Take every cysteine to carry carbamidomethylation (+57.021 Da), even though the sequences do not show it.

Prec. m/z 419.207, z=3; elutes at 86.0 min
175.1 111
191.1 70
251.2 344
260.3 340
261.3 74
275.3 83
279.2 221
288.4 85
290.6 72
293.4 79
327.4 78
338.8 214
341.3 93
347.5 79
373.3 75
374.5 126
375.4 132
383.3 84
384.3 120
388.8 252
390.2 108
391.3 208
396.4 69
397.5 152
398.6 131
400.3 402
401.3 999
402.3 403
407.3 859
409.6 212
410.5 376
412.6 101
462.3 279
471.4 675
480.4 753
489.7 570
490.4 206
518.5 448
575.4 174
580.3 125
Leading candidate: DYETATLSDIK 99%
PTMs: none | Formula: C54H86N12O22 | Monoisotopic mass: 1254.5980 Da | Matched intensity: 31% | Bonds covered: 7 of 10 | Source protein: Alpha-actinin-4 (ACTN4, O43707) | Stretches of unproven order: D1-Y2, E3-T4, I10-K11
Matched peaks:
ion	m/z
a2	251.2
y2	260.3
b2	279.2
y5++	288.4
b5++	290.6
y6++	338.8
b6++	341.3
y7++	374.5
y3	375.4
b7-H2O++	388.8
b3-H2O	390.2
y4	462.3
y9++	489.7
y5	575.4
b5	580.3

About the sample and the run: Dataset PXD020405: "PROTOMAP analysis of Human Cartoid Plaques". Derived from Homo sapiens. 100 µg protein extract separated on 10% SDS-PAGE; each lane cut into 22 bands, in-gel trypsin digestion; label-free LC-MS/MS on LTQ or LTQ Orbitrap Velos. Sample details: material: carotid atherosclerotic plaque tissue; clinical group: carotid atherosclerosis; method: SDS-PAGE in-gel tryptic digest, label-free LC-MS/MS; fraction: gel band 5. Proteins were digested with trypsin. The peptide ions were fragmented by CID. The fragment scans are low resolution (about ±0.5 m/z).